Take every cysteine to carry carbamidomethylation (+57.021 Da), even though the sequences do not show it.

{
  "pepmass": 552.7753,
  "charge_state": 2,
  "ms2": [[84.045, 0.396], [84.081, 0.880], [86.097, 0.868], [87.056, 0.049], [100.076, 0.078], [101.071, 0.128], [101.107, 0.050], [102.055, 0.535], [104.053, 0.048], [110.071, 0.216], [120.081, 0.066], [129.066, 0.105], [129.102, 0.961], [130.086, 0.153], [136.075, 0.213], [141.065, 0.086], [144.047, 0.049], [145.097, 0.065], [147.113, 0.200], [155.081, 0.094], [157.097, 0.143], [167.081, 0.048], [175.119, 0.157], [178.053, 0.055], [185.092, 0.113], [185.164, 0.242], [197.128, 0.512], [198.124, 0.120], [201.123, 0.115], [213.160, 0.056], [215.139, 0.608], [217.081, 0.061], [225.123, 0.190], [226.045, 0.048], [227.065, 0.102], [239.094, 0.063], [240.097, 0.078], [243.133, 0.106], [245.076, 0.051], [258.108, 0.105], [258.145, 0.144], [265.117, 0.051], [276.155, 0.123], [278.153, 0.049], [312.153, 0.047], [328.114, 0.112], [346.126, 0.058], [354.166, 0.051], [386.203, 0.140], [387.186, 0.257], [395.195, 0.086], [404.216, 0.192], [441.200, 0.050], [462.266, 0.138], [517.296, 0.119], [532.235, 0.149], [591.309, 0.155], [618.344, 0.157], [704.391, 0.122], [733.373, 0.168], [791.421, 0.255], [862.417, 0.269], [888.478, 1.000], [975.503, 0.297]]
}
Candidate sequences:
* ELEDTIQEK, probability 99%
Elemental formula: C46H77N11O20 | Monoisotopic mass: 1103.5346 Da | Precursor error: +1.3 ppm | Matched intensity: 58% | Bond coverage: 8 of 8 | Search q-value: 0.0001 | Neutral mass: 1103.536 Da | Residues whose order the peaks leave open: none
Fragment matches: 129.102 is y1-H2O, 84.081 is immonium K-NH3, 86.097 is immonium L/I, 215.139 is a2, 102.055 is a1, 84.045 is immonium E-H2O, 975.503 is y8, 862.417 is y7, 387.186 is y3-NH3, 147.113 is y1, 404.216 is y3, 225.123 is b2-H2O, 733.373 is y6, 618.344 is y5, 130.086 is y1-NH3, 258.145 is y2-H2O, 386.203 is y3-H2O, 101.071 is immonium Q, 276.155 is y2, 517.296 is y4, 328.114 is internal-EDT-H2O, 243.133 is b2, 346.126 is internal-EDT, 354.166 is b3-H2O, 101.107 is immonium K

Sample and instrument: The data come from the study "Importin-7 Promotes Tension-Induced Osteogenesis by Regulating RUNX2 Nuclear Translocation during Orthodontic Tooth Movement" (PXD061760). Biological source: Rattus norvegicus. Sample conditions: material: bone marrow mesenchymal stem cells (lysate); pull-down: anti-IPO7 antibody; extract: immunoprecipitate. Proteolysis: trypsin. Mass spectrometer used: Q Exactive. Where isotope peaks gave a fragment's charge, it was converted to its singly charged m/z.